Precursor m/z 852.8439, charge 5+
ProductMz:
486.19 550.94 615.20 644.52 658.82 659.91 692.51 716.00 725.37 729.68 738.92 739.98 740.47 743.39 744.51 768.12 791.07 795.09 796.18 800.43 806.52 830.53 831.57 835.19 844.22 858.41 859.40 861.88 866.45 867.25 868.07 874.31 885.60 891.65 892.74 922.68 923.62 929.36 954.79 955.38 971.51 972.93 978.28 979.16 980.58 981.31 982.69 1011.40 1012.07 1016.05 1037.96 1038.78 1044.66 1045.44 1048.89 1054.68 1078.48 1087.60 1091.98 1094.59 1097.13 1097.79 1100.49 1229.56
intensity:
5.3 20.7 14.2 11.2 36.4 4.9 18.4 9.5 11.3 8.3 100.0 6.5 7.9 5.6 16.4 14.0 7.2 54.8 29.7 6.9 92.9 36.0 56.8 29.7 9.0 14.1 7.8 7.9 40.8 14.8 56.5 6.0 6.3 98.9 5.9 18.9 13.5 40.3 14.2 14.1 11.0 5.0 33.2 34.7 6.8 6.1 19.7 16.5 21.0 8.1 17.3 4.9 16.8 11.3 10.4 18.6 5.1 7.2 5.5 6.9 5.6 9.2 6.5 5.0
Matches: {"[TMT6plex]-LADDVDLEQVANETHGHVGADLAALC[Carbamidomethyl]SEAALQ[Deamidated]AIRK[TMT6plex]": 0.50, "[TMT6plex]-LADDVDLEQ[Deamidated]VANETHGHVGADLAALC[Carbamidomethyl]SEAALQAIRK[TMT6plex]": 0.20, "[TMT6plex]-LADDVDLEQVAN[Deamidated]ETHGHVGADLAALC[Carbamidomethyl]SEAALQAIRK[TMT6plex]": 0.15, "other": 0.15}
The doubt is over which residue is modified.
From protein: Transitional endoplasmic reticulum ATPase (Vcp, Q01853)
Position in protein: 390-425
Protein's organism: Mus musculus
Fragment matches for the first candidate:
y8++ or b8++ 550.94
b4+ 644.52
y10++ 658.82
b5-H2O+ or b18+++ 725.37
y11++ 738.92
b5+ 743.39
b6+ 858.41
b6+ isotope 859.40
y14++ 866.45
b7+ 971.51
y16++ 980.58
y17++ 1016.05
y18++ 1044.66
b8+ 1100.49
y9+ 1229.56

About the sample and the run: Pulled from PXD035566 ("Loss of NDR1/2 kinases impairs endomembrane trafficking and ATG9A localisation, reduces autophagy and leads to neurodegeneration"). Taxon: Mus musculus. The study asks how loss of the kinases NDR1 and NDR2 in neurons affects brain proteostasis, endocytosis and autophagy. Hippocampi from five neuron-specific Ndr1/2 double knockout mice and five control littermates at postnatal day 20 were TMT 10-plex labelled and analysed for total proteome and phosphoproteome. Only two runs are deposited: one high-pH fraction of the total proteome acquired with two fragmentation methods. Experimental condition: strain: C57BL/6J background; material: hippocampus; time: postnatal day 20; extract: total proteome (phospho-enrichment flow-through), high-pH reversed-phase fraction; tmt mix: 5 control and 5 Ndr1/2 double knockout hippocampi; fraction: high-pH fraction 4. Digestion of the proteins employed trypsin. Instrument and fragmentation method: Orbitrap Eclipse, CID. Fragment masses are of low resolution, good to about 0.5 m/z.